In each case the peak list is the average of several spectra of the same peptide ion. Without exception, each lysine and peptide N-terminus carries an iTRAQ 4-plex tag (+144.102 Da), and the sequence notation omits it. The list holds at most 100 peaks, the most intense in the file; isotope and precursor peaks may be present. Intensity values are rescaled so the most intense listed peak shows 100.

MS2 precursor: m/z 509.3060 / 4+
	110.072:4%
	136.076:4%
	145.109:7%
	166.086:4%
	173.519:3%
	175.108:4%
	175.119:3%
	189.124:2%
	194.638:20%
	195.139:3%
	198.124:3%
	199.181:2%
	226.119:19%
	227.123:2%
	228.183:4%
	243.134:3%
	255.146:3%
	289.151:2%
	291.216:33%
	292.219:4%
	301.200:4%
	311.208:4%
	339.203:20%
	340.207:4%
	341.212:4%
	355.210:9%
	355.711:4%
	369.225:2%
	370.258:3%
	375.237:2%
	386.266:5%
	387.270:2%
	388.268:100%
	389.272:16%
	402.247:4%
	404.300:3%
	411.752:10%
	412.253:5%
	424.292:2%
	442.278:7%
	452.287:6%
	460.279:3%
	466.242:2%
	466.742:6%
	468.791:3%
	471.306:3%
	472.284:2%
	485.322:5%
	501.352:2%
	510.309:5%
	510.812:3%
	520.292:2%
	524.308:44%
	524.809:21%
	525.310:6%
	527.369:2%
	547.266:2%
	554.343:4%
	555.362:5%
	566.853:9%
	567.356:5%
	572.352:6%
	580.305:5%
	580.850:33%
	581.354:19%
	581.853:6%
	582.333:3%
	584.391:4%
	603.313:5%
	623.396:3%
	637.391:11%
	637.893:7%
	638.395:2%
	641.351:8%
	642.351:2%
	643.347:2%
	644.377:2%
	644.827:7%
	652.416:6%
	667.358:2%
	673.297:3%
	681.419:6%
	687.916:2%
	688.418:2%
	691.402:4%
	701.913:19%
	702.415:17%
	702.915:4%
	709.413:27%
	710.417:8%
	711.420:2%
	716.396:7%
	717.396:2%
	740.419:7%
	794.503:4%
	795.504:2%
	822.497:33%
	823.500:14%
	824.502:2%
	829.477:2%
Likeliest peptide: VLNTHIPQLLEMIPK
Posterior probability: 0.99
PTMs: only the fixed ones
Chemical formula: C88[13C]6H160N22[15N]2O23S
Calculated monoisotopic mass: 2033.1951 Da
Explained intensity: 75%
Cleavages seen: 12 of 14
Residues whose order the peaks leave open: V1-N3
Peak identities: {"110.072": "immonium H", "145.109": "cleaved tag", "194.638": "y2++", "195.139": "y2++ iso1", "198.124": "int(PQ-CO)", "226.119": "int(PQ)", "227.123": "int(PQ) iso1", "243.134": "int(LE)", "291.216": "y1", "292.219": "y1 iso1", "339.203": "int(IPQ)", "340.207": "int(IPQ) iso1", "355.210": "b5++", "355.711": "b5++ iso1", "370.258": "y2-H2O", "388.268": "y2", "389.272": "y2 iso1", "411.752": "b6++", "412.253": "b6++ iso1", "452.287": "int(IPQL)", "460.279": "b7++", "466.242": "int(LNTH)", "471.306": "b3", "501.352": "y3", "524.308": "b8++", "524.809": "b8++ iso1", "525.310": "b8++ iso2", "554.343": "b4-H2O", "572.352": "b4", "580.850": "b9++", "581.354": "b9++ iso1", "581.853": "b9++ iso2", "637.391": "b10++", "637.893": "b10++ iso1", "638.395": "b10++ iso2", "681.419": "a5", "691.402": "b5-H2O", "701.913": "b11++", "702.415": "b11++ iso1", "702.915": "b11++ iso2", "709.413": "b5", "710.417": "b5 iso1", "711.420": "b5 iso2", "794.503": "a6", "795.504": "a6 iso1", "822.497": "b6", "823.500": "b6 iso1", "824.502": "b6 iso2"}

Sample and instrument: The sample is from Plasmodium falciparum. Tandem mass spectra were obtained by HCD.